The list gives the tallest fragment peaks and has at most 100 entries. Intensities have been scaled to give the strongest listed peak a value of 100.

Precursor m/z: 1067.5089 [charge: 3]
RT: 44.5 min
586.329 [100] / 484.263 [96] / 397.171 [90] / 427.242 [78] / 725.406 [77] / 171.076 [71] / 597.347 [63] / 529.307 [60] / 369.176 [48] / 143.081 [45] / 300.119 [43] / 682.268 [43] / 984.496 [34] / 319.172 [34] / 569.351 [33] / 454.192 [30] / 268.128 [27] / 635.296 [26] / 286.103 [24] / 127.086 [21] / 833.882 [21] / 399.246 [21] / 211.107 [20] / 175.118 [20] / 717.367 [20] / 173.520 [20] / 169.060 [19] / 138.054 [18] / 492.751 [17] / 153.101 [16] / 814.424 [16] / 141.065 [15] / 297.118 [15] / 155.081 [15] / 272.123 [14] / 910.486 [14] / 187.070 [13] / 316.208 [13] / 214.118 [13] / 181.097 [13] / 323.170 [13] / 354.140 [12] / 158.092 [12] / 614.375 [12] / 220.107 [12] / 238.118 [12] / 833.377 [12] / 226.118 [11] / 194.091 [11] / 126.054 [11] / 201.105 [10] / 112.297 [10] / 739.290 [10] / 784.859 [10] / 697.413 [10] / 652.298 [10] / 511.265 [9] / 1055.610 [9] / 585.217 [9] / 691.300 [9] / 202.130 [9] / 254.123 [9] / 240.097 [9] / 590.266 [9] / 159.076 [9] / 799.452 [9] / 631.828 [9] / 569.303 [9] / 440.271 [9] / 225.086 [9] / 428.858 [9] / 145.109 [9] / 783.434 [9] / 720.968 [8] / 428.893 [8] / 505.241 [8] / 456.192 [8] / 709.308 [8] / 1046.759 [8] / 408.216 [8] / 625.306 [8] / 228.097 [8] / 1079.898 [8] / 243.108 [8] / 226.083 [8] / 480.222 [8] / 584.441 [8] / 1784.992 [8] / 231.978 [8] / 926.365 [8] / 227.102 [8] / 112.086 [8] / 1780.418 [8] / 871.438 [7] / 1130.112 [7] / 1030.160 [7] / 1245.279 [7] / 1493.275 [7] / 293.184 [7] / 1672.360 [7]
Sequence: [iTRAQ4plex]-GPQGLQGQQGGAGPTGPP[Oxidation]GEP[Oxidation]GDP[Oxidation]GPMGPIGSR
Certainty: 0.70
Neutral mass: 3199.505 Da
Explained peaks: {"175.12": "y1", "319.17": "y3", "529.31": "y5", "586.33": "y6", "717.37": "y7", "814.42": "y8", "871.44": "y9", "984.50": "y10", "492.75": "y10++", "635.30": "y13++", "784.86": "y16++", "833.38": "y17++", "202.13": "b1", "427.24": "b3", "484.26": "b4", "597.35": "b5", "725.41": "b6", "910.49": "b8", "158.09": "y1-NH3", "569.30": "y6-NH3", "691.30": "y14-NH3++", "399.25": "a3", "569.35": "a5", "697.41": "a6", "226.12": "AGP internal", "243.11": "QGG internal", "268.13": "GPP[Oxidation] internal", "286.10": "P[Oxidation]GD internal", "300.12": "P[Oxidation]GE internal", "369.18": "TGPP[Oxidation] internal", "397.17": "PP[Oxidation]GE internal", "456.19": "P[Oxidation]GPMG internal", "585.22": "P[Oxidation]GEP[Oxidation]GD internal", "112.09": "immonium R-NH3", "145.11": "cleaved tag", "833.88": "y17++ iso1"}

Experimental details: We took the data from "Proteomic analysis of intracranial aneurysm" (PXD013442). Material from Homo sapiens was analysed. Pooled tissue disrupted in liquid nitrogen, lysed in 0.5% SDS/100 mM TEAB, BCA assay; serum pooled and depleted with MARS-14 column; iTRAQ labelling; LC-MS/MS on LTQ Orbitrap. Conditions of this sample: material: brain vessel tissue; groups in itraq mix: control and three intracranial aneurysm subgroups (pooled). Protein cleavage by trypsin. Data were collected with HCD fragmentation on LTQ Orbitrap.